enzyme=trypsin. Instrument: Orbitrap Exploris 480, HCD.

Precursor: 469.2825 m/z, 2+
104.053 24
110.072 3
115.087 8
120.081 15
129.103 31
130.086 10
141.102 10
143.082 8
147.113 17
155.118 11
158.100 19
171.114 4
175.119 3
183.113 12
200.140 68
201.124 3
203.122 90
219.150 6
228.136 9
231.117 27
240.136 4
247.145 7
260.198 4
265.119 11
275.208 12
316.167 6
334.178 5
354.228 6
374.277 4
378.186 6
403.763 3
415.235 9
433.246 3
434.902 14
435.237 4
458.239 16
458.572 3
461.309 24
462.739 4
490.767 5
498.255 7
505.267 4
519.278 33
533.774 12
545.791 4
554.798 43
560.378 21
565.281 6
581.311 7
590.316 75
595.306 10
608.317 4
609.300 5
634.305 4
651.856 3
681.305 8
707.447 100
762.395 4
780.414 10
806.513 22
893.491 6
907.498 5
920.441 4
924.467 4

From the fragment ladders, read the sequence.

A neutral mass of 936.550 Da follows from the precursor at m/z 469.2825 with charge 2+.

From the C-terminus, the y series, with water plus one proton (19.018) as its origin:
y1 147.113: +128.095 = K
y2 275.208: +128.095 = K
y3 374.277: +99.069 = V
y4 461.309: +87.032 = S
y5 560.378: +99.069 = V
y6 707.447: +147.069 = F
y7 806.513: +99.066 = V
Going from the last y ion to the whole peptide (MH+): 131.04 = M

The b series goes from the N-terminus, and its starting value is a proton (1.007):
b2 231.117: +230.110 = a gap consistent with E + T, or M + V
b3 378.186: +147.069 = F

MVFVSVKK is the matched peptide, and its calculated mass is 936.547 Da.

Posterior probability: 99%
Interpreted peaks: {"707.447": "y6", "203.122": "a2", "129.103": "y1-18", "231.117": "b2", "104.053": "imm(M)", "461.309": "y4", "806.513": "y7", "560.378": "y5", "147.113": "y1", "120.081": "imm(F)", "275.208": "y2", "130.086": "y1-17", "247.145": "int VF", "219.150": "int VF-28", "354.228": "y6^2", "378.186": "b3", "316.167": "int FVS-18", "334.178": "int FVS", "374.277": "y3", "403.763": "y7^2", "433.246": "int VFVS"}